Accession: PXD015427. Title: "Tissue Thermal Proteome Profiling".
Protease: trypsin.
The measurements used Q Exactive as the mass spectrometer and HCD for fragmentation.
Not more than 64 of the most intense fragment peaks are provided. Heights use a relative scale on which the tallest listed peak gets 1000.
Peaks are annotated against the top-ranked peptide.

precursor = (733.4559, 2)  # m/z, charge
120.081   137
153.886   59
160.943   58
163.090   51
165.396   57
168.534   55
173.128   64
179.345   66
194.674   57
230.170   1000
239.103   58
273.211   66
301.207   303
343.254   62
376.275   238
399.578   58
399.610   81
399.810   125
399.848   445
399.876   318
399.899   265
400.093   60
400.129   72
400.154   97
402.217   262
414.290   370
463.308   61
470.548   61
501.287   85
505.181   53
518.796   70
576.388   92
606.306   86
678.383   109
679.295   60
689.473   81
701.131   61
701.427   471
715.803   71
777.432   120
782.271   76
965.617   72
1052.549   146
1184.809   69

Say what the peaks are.
376.28 -> y1, 463.31 -> y2, 576.39 -> y3, 689.47 -> y4, 965.62 -> y6, 402.22 -> b2, 501.29 -> b3, 777.43 -> b5, 230.17 -> cleaved tag

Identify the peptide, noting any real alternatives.
[+229.1629]-GDVIYILSK[+229.1629]
Assignment confidence: secure, 99%

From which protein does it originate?
Src kinase-associated phosphoprotein 2 (Skap2, Q920G0), residues 320 to 328.

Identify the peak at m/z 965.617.
The annotation at m/z 965.617 is y6, which stands for the last 6 residues (IYILSK), charge 1+.

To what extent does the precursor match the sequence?
+1.0 ppm, based on a calculated m/z of 733.4552.